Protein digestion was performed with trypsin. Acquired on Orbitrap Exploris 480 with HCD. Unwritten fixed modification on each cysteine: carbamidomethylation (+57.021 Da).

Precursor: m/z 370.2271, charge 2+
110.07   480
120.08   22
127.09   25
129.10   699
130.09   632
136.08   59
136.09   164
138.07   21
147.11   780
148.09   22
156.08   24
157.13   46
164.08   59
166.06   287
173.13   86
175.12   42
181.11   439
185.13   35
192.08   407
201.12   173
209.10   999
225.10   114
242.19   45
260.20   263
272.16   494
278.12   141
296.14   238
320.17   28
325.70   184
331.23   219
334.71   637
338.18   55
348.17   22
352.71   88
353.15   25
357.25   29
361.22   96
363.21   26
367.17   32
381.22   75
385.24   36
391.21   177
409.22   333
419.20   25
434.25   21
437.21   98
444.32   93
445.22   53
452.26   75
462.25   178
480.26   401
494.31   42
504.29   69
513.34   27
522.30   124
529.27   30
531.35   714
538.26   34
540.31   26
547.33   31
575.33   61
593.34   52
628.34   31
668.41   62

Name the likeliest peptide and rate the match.
AHSIALK - almost certain

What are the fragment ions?
110.07 = imm(H), 129.10 = y1-H2O, 130.09 = y1-NH3, 147.11 = y1, 157.13 = int(IA-CO), 173.13 = int(SI-CO), 181.11 = a2, 185.13 = int(IA), 201.12 = int(SI), 209.10 = b2, 225.10 = int(HS), 242.19 = y2-H2O, 260.20 = y2, 272.16 = int(SIA), 278.12 = b3-H2O, 296.14 = b3, 320.17 = int(HSI-H2O), 325.70 = y6-H2O++, 331.23 = y3, 334.71 = y6++, 338.18 = int(HSI), 361.22 = p-H2O++, 381.22 = a4, 385.24 = int(SIAL), 391.21 = b4-H2O, 409.22 = b4, 444.32 = y4, 452.26 = a5, 462.25 = b5-H2O, 480.26 = b5, 513.34 = y5-H2O, 531.35 = y5, 575.33 = b6-H2O, 593.34 = b6, 668.41 = y6

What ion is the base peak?
Ion b2 is the peak at m/z 209.10: the first 2 residues (AH), charge 1+.

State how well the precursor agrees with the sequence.
Computed m/z 370.2267, giving +1.1 ppm error.